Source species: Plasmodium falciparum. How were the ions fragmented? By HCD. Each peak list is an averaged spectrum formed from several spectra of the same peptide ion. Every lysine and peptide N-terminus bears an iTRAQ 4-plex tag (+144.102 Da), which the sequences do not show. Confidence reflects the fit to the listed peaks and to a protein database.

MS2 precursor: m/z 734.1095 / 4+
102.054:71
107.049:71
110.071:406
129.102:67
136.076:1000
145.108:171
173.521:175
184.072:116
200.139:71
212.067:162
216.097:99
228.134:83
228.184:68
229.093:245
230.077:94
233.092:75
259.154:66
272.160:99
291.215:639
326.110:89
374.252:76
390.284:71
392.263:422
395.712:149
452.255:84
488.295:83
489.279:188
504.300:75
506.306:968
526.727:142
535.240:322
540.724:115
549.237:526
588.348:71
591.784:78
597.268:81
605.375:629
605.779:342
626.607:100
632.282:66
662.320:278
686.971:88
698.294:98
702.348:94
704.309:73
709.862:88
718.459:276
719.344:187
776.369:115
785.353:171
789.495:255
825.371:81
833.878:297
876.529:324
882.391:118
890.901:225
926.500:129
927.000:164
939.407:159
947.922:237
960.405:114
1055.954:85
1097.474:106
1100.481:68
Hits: {"NNMNNNNHIINNDNNYSALVNTK": "99%"}
Elemental formula: C115[13C]6H193N39[15N]2O42S
Calculated mass: 2932.4090 Da
Matched intensity: 75%
Backbone bonds with an ion: 17 of 22
Identified fragments:
102.054:71 (?)
107.049:71 (?)
110.071:406 (Imm-H)
129.102:67 (?)
136.076:1000 (Imm-Y)
145.108:171 (intact tag)
173.521:175 (?)
184.072:116 (?)
200.139:71 (internal-IN-CO)
212.067:162 (?)
216.097:99 (internal-NT)
228.134:83 (internal-IN)
228.184:68 (?)
229.093:245 (internal-NN)
230.077:94 (internal-ND)
233.092:75 (?)
259.154:66 (b1+)
272.160:99 (internal-SAL)
291.215:639 (y1+)
326.110:89 (?)
374.252:76 (y2-H2O+)
390.284:71 (?)
392.263:422 (y2+)
395.712:149 (?)
452.255:84 (?)
488.295:83 (y3-H2O+)
489.279:188 (y3-NH3+)
504.300:75 (?)
506.306:968 (y3+)
526.727:142 (?)
535.240:322 (?)
540.724:115 (b8-NH3++)
549.237:526 (b8++)
588.348:71 (y4-NH3+)
591.784:78 (?)
597.268:81 (b9-NH3++)
605.375:629 (y4+)
605.779:342 (b9++)
626.607:100 (?)
632.282:66 (?)
662.320:278 (b10++)
686.971:88 (?)
698.294:98 (?)
702.348:94 (?)
704.309:73 (?)
709.862:88 (?)
718.459:276 (y5+)
719.344:187 (b11++)
776.369:115 (b12++)
785.353:171 (?)
789.495:255 (y6+)
825.371:81 (b13-NH3++)
833.878:297 (b13++)
876.529:324 (y7+)
882.391:118 (b14-NH3++)
890.901:225 (b14++)
926.500:129 (?)
927.000:164 (?)
939.407:159 (b15-NH3++)
947.922:237 (b15++)
960.405:114 (b7+)
1055.954:85 (?)
1097.474:106 (b8+)
1100.481:68 (?)